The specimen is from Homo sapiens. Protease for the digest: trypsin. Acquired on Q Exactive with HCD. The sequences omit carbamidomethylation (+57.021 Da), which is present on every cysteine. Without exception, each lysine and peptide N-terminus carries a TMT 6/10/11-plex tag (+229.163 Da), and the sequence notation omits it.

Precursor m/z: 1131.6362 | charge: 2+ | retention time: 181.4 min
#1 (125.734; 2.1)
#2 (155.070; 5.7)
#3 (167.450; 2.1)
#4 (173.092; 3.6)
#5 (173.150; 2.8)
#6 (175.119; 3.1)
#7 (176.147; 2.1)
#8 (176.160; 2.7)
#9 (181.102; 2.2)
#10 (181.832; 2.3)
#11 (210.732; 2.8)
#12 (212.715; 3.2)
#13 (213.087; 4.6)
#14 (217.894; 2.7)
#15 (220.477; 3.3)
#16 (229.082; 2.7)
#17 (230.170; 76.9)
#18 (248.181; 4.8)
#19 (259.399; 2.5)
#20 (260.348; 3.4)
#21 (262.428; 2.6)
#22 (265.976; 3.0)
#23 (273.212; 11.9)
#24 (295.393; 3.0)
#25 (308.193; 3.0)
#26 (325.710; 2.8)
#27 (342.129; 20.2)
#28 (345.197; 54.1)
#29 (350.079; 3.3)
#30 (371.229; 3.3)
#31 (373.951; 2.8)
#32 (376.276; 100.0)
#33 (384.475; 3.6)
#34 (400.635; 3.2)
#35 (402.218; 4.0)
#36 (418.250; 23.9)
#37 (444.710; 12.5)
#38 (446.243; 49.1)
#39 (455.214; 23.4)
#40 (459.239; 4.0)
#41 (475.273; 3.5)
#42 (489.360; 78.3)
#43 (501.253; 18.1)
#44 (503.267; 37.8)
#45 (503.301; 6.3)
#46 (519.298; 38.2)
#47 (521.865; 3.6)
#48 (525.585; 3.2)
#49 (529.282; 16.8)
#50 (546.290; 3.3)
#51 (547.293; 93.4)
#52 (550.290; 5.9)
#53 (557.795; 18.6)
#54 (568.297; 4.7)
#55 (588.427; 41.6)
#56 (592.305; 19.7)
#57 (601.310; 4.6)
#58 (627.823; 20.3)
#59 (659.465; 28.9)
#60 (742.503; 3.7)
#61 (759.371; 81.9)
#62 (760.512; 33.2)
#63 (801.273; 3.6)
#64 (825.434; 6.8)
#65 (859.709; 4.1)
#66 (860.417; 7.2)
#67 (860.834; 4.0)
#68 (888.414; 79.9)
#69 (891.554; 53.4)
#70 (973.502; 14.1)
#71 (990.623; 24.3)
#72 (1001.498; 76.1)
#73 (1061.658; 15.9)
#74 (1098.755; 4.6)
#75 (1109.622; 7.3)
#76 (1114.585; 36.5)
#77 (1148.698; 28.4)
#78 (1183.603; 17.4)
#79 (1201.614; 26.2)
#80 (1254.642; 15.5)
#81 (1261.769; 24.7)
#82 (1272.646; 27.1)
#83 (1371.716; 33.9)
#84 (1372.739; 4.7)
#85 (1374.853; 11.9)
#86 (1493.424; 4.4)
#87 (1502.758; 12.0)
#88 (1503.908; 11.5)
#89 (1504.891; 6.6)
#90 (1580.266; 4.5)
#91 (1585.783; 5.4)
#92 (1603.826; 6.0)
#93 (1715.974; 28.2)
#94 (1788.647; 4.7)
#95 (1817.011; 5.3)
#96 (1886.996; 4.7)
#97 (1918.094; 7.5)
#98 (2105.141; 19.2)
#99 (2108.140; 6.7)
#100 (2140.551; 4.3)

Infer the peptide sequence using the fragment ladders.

Precursor m/z 1131.6362, charge 2+, neutral mass 2261.258 Da.

From the C-terminus, the y series, with water plus one proton (19.018) as its origin:
y1 376.276: +357.258 = K(+229.16)
y2 489.360: +113.084 = L/I
y3 588.427: +99.067 = V
y4 659.465: +71.038 = A
y5 760.512: +101.047 = T
y6 891.554: +131.042 = M
y7 990.623: +99.069 = V
y8 1061.658: +71.035 = A
y9 1148.698: +87.040 = S
y10 1261.769: +113.071 = L/I
y11 1374.853: +113.084 = L/I
y12 1503.908: +129.055 = E
y14 1715.974: +212.066 = possibly D + P (order not shown)
The whole peptide (MH+) lies 546.29 above the last y ion, matching possibly M + W, after taking off the terminal +229.16 (order not shown)

Starting from a proton (1.007), the b series reads from the N-terminus:
b1 345.197: +344.190 = D with the terminal +229.16
b2 446.243: +101.046 = T
b3 547.293: +101.050 = T
b5 759.371: +212.078 = possibly D + P (order not shown)
b6 888.414: +129.043 = E
b7 1001.498: +113.084 = L/I
b8 1114.585: +113.087 = L/I
b9 1201.614: +87.029 = S
b10 1272.646: +71.032 = A
b11 1371.716: +99.070 = V
b12 1502.758: +131.042 = M
b 1886.996: +384.238 = a stretch of undetermined residues
From the last b ion to the whole peptide (MH+ - H2O): 357.26 = K(+229.16)

These singly charged ions give only part of the sequence: DTT<gap 212.078>ELLSAVMTAVLK. I and L are not distinguished.

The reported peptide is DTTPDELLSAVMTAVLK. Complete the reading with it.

212.078 Da is PD, whose residues add up to 212.080.
Calculated mass 2261.259 Da; observed 2261.258 Da.

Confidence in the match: almost certain, 99%
Matched peaks: TA internal (173.092); PD internal (213.087); tag ion (230.170); PDE internal (342.129); b1 (345.197); LSAV internal (371.229); y1 (376.276); a2 (418.250); b2 (446.243); PDEL internal (455.214); y2 (489.360); a3 (519.298); b3-18 (529.282); b3 (547.293); PDELL internal (568.297); y3 (588.427); y4 (659.465); y5-18 (742.503); b5 (759.371); y5 (760.512); a6 (860.417); b6 (888.414); y6 (891.554); a7 (973.502); y7 (990.623); b7 (1001.498); y8 (1061.658); b8 (1114.585); y9 (1148.698); b9-18 (1183.603); b9 (1201.614); b10-18 (1254.642); y10 (1261.769); b10 (1272.646); b11 (1371.716); y11 (1374.853); b12 (1502.758); y12 (1503.908); b13-18 (1585.783); y14 (1715.974); b16 (1886.996)